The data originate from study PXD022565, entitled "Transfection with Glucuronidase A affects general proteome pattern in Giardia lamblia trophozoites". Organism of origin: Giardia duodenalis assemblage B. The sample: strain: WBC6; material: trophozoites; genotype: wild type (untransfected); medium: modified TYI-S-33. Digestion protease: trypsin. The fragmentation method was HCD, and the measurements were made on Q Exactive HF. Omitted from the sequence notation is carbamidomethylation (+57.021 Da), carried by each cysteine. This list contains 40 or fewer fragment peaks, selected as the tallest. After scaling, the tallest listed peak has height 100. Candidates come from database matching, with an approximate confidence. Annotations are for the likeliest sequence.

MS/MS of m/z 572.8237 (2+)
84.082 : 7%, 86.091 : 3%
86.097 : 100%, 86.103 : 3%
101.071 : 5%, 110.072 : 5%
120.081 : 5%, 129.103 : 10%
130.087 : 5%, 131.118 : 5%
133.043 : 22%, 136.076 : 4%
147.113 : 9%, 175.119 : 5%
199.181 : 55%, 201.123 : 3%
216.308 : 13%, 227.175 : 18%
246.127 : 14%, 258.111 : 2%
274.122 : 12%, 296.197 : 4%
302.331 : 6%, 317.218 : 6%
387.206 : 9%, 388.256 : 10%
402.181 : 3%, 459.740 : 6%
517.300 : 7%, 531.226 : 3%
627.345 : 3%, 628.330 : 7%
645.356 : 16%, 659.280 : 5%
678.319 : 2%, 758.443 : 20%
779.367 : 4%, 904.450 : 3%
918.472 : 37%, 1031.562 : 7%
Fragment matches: [(147.113, "y1 +K"), (317.218, "y3 +GI"), (388.256, "y4 +A"), (517.300, "y5 +E"), (645.356, "y6 +Q"), (758.443, "y7 +I"), (918.472, "y8 +C"), (459.740, "y8^2+"), (1031.562, "y9 +L"), (227.175, "b2 +IL"), (387.206, "b3 +C"), (129.103, "y1-H2O"), (130.087, "y1-NH3"), (627.345, "y6-H2O"), (628.330, "y6-NH3"), (199.181, "a2"), (246.127, "internal LC-CO"), (258.111, "internal QE"), (274.122, "internal LC"), (402.181, "internal CIQ"), (531.226, "internal CIQE"), (84.082, "K-NH3 immonium"), (86.097, "L/I immonium"), (101.071, "Q immonium"), (133.043, "C(cam) immonium")]
Top candidate: ILCIQEAGIK
Confidence in the match: secure, 99%
Formula: C50H89N13O15S
Share of listed intensity explained: 85%
Cleavages seen: 8 of 9
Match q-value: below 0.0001
Protein: Protein 21.1 (QR46_0672, A0A132NZ59)
Residues: 67-76
Residues the ladder does not order: G8-I9